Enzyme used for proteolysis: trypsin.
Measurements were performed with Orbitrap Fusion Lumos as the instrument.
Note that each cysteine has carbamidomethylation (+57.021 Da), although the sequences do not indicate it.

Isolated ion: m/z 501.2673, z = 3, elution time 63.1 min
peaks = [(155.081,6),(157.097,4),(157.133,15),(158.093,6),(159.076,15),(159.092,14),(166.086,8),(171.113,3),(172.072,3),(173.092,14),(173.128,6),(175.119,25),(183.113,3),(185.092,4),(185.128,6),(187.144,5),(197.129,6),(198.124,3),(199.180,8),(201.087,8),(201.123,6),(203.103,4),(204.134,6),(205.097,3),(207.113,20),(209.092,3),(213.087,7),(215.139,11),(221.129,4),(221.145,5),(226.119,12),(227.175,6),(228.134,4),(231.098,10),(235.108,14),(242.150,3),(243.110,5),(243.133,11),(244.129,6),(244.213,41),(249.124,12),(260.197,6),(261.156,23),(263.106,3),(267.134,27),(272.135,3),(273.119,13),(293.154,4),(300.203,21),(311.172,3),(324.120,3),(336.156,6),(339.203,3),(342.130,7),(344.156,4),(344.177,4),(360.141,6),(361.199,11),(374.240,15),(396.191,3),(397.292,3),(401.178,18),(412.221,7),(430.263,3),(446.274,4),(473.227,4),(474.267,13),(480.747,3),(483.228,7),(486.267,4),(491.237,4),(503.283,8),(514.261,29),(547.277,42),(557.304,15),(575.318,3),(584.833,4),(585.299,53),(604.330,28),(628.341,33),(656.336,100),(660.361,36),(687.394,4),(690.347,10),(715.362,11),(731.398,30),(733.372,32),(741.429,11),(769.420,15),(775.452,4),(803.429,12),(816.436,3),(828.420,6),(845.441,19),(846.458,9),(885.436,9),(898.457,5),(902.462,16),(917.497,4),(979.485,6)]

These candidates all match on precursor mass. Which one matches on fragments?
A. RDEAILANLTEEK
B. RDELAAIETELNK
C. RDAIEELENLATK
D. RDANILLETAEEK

Option B.

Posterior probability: 0.99
Interpreted peaks: 656.336 b6; 585.299 b5; 628.341 a6; 733.372 y6; 514.261 b4; 604.330 y5; 261.156 y2; 401.178 b3; 769.420 b7; 557.304 a5; 374.240 y3; 249.124 b4-NH3++; 715.362 y6-H2O; 741.429 a7; 846.458 y7; 503.283 y4; 342.130 int. ETE-H2O; 244.129 y2-NH3; 360.141 int. ETE; 898.457 b8; 486.267 a4; 917.497 y8; 473.227 int. IETE; 293.154 b5++; 272.135 b2
Probable co-eluting peptide: TGNALWWR, 2+, precursor 502.26. Ions: 159.076 b2; 175.119 y1; 273.119 b3; 344.156 b4; 361.199 y2; 547.277 y3; 660.361 y4; 731.398 y5; 845.441 y6; 902.462 y7